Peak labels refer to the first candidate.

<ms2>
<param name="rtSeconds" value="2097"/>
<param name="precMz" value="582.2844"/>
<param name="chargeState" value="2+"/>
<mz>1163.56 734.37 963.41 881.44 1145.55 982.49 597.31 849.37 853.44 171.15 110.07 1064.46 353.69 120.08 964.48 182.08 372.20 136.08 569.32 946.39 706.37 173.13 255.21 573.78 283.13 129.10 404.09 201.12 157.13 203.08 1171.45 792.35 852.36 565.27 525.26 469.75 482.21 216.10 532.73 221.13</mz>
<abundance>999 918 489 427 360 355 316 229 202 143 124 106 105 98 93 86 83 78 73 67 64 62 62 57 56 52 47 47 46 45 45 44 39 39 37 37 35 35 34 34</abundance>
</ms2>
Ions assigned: y1 +Y 182.08, y2 +T 283.13, b3 +RSQ 372.20, b5 +PQ 597.31, b6 +H 734.37, b7 +F 881.44, b8 +T 982.49, b8-H2O 964.48, a5 569.32, a6 706.37, a7 853.44, precursor 1163.56, internal SQ 216.10, imm(H) 110.07, imm(F) 120.08, imm(Y) 136.08
ID: RSQPQHFTY
Estimated probability: 99%
Formula: C52H74N16O15
Precursor mass error: +2.0 ppm
Cleavages seen: 5 of 8
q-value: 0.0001
Source protein: Nuclear factor of activated T-cells, cytoplasmic 2 (NFATC2, Q13469)
Observed mass: 1162.554 Da

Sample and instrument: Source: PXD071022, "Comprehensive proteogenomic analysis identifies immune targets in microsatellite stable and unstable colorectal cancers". This one is from Homo sapiens. Sample conditions: material: primary tumor tissue (colon); clinical group: colorectal adenocarcinoma; extract: HLA class I peptides (W6/32 immunoprecipitation). There was no protease digestion in this experiment. The data come from Orbitrap Ascend.